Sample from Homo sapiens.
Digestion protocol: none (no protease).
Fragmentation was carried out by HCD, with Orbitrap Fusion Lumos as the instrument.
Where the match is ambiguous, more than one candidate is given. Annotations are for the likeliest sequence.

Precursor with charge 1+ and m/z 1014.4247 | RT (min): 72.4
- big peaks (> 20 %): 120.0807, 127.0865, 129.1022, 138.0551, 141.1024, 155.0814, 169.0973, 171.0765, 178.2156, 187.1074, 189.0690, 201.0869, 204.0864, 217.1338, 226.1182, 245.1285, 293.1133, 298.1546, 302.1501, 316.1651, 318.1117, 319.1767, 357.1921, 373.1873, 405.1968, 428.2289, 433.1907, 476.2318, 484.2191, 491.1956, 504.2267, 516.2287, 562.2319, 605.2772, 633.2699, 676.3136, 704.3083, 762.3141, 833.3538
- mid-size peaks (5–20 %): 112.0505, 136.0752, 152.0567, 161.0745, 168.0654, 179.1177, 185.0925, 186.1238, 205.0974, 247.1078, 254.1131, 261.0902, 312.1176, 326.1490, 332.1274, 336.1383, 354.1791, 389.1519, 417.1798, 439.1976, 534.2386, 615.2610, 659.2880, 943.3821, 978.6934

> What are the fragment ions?
y8 = 943.38, b2 +AP = 169.10, b3 +F = 316.17, b4 +G = 373.19, b5 +M = 504.23, b6 +E = 633.27, b7 +A = 704.31, b8 +E = 833.35, y2-H2O = 293.11, b6-H2O = 615.26, a2 = 141.10, a5 = 476.23, a6 = 605.28, a7 = 676.31, int. PFG = 302.15, int. GME = 318.11, int. MEA = 332.13, int. FGM = 336.14, int. GMEA = 389.15, int. PFGM = 433.19, int. PFGME = 562.23, immonium F = 120.08, immonium Y = 136.08

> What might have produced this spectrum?
* APFGMEAEY, probability 99%

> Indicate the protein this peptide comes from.
Methylsterol monooxygenase 1 (MSMO1, Q15800), residues 178 to 186.

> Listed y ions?
y8.

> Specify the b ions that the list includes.
b2, b3, b4, b5, b6, b7 and b8.

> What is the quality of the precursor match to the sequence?
Expected m/z 1014.4237; deviation +1.0 ppm.